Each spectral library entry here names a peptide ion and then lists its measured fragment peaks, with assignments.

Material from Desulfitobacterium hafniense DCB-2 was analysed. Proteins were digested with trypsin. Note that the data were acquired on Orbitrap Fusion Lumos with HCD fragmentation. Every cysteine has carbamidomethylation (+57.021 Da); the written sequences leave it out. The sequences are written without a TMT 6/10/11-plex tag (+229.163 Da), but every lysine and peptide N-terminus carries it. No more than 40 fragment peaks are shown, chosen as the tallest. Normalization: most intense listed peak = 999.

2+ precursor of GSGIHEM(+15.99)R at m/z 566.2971
100.087	30	?
100.113	33	?
110.072	145	immonium H
116.071	54	?
146.082	30	?
158.093	32	y1-NH3
173.129	27	?
175.120	108	y1
178.249	36	?
178.255	69	?
230.171	63	tag ion
241.131	26	?
246.166	27	?
258.157	236	y2-CH4SO
267.110	42	?
322.156	32	y2
341.200	102	b5²⁺
374.226	34	b2
405.721	79	b6²⁺
431.248	83	b3
447.240	38	?
469.284	30	?
491.278	73	?
498.286	30	?
516.338	144	a4
524.261	33	y4-CH4SO
525.784	59	?
534.297	999	p-CH4SO²⁺
544.333	281	b4
558.784	31	?
653.397	96	a5
681.392	105	b5
782.440	68	a6
810.435	132	b6
838.421	48	?
892.435	33	?
909.458	167	?
910.458	190	?
912.468	122	?
954.489	56	?
ID confidence: confident, 99%

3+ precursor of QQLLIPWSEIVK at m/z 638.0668
125.071	117	?
136.076	37	?
159.092	114	immonium W
178.250	86	?
178.256	47	?
189.088	24	int SE-CO
217.083	50	int SE
230.171	121	tag ion
230.178	27	?
242.114	38	?
254.115	27	?
256.146	274	int PW-CO
284.141	323	int PW
300.193	32	?
330.168	28	int SEI
353.162	76	int PWS-H2O
358.233	67	b1
371.173	95	int PWS
376.280	363	y1
472.221	28	?
475.350	555	y2
482.206	91	?
486.293	328	b2
500.217	97	int PWSE
539.381	24	?
571.383	83	a3
588.434	222	y3
599.377	605	b3
684.466	76	a4
699.464	24	y4-H2O
711.461	32	?
712.462	999	b4
717.477	162	y4
786.497	29	y5-H2O
797.552	58	a5
804.510	369	y5
825.547	644	b5
905.465	23	?
990.590	106	y6
1087.644	136	y7
ID confidence: confident, 99%

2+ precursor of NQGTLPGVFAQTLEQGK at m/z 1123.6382
178.250	933	?
178.257	340	?
188.161	144	?
226.156	132	?
230.172	995	tag ion
254.152	216	int PGV
316.220	164	a1
344.215	356	b1
358.231	111	?
376.277	186	y1
401.219	128	int PGVF
411.043	107	?
433.300	372	y2
472.276	221	b2
529.297	366	b3
561.361	358	y3
575.431	108	?
586.319	232	?
602.349	485	a4
612.334	132	b4-H2O
613.316	116	b4-NH3
630.345	999	b4
690.403	330	y4
715.433	221	a5
725.422	139	b5-H2O
743.429	730	b5
803.488	174	y5
897.500	133	b7
898.507	152	b7 isotope
904.536	202	y6
969.576	129	?
1033.594	116	?
1103.627	133	y8
1104.634	149	y8 isotope
1144.646	136	?
1215.671	121	?
1251.702	166	?
1343.748	138	?
1503.846	147	y12
1504.844	266	y12 isotope
ID confidence: confident, 99%

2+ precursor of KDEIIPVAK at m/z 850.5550
148.648	56	?
155.358	58	?
165.824	62	?
175.120	152	?
178.251	999	?
178.258	91	?
188.161	98	?
225.494	54	?
230.171	639	tag ion
238.117	55	?
246.896	58	?
251.111	59	?
291.397	59	?
295.714	59	?
295.727	68	?
331.219	111	?
359.214	79	?
376.278	153	y1
444.304	59	?
447.314	113	y2
480.474	60	?
643.438	317	y4
665.377	64	?
671.396	77	?
702.459	130	b2
771.679	77	?
803.508	86	a3
817.194	76	?
831.503	267	b3
842.425	155	?
916.592	84	a4
917.596	154	?
944.587	209	b4
945.590	225	b4 isotope
1057.674	137	b5
1058.679	181	b5 isotope
1489.788	82	?
1542.746	78	?
1542.977	129	?
1543.742	81	?
ID confidence: confident, 99%